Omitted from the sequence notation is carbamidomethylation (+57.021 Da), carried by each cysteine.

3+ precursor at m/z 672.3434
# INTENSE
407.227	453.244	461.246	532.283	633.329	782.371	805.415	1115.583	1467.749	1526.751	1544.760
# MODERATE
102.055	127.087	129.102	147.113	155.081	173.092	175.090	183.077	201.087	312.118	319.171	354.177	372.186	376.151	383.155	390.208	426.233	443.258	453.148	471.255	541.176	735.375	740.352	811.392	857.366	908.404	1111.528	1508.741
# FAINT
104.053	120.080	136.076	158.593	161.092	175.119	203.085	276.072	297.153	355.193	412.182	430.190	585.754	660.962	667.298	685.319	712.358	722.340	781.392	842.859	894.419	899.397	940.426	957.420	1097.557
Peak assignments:
175.119,y1 +R
319.171,y3 +GS
390.208,y4 +A
461.246,y5 +A
532.283,y6 +A
633.329,y7 +T
805.415,y9 +AT
1115.583,y13
1544.760,y18
372.186,b5
471.255,b6 +V
712.358,b9 +PSG
1111.528,b14
1097.557,y13-H2O
1526.751,y18-H2O
354.177,b5-H2O
453.244,b6-H2O
443.258,a6
127.087,internal PG-CO
155.081,internal PG
173.092,internal AT
430.190,internal PSGTS
First choice: GSVGAVPSGTSPGGVATTAAAGSR
Est. probability: 99%
Not ruled out: none in contention
Precursor mass error: +0.2 ppm
Share of listed intensity explained: 52%
Bonds covered: 12 of 23
Protein match: NF-X1-type zinc finger protein NFXL1 (NFXL1, Q6ZNB6)
Location: 40-63
Organism: Homo sapiens
Observed mass: 2014.008 Da

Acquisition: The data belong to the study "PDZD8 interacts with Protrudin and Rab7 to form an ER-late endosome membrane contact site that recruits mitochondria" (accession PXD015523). Sample from Homo sapiens. Conditions of this sample: strain: HCT116; material: cells; treatment: DSP crosslinking; extract: immunoprecipitation, on-bead tryptic digest. Proteins were cut into peptides with trypsin. Spectra were acquired on Q Exactive Plus. Fragment m/z values are singly charged equivalents where a charge could be assigned, and as recorded otherwise.